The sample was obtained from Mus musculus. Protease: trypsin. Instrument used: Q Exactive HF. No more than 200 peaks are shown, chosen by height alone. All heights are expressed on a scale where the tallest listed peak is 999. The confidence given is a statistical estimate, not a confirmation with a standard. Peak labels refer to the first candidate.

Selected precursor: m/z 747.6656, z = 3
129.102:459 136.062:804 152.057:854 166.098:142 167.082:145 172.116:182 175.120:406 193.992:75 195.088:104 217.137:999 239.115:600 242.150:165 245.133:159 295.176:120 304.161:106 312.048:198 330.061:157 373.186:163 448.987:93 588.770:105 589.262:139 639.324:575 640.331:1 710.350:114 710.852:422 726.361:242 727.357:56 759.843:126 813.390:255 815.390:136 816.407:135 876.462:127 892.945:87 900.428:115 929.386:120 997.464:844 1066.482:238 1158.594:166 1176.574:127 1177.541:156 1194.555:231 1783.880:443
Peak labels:
* 175.12 = y1
* 217.14 = a2
* 239.12 = int(TH)
* 242.15 = int(LQ)
* 245.13 = b2
* 304.16 = y2
* 373.19 = b3
* 639.32 = y5
* 640.33 = y5 isotope
* 710.35 = y13-H3PO4^2+
* 726.36 = y6
* 813.39 = y7
* 900.43 = y8
* 997.46 = y9
* 1066.48 = y10-H3PO4
* 1194.56 = y11-H3PO4
Top candidate: MLQAIS(+79.97)PKQS(+79.97)PSSSPTHER, probability 0.99
Modified residues: phosphorylation on S6 and phosphorylation on S10
Theoretical neutral mass: 2239.9698 Da
Matched intensity: 48%
Protein: Choline-phosphate cytidylyltransferase A (Pcyt1a, P49586)
Precursor neutral mass: 2239.975 Da
Residues whose order the peaks leave open: M1-L2, A4-S10, P15-H17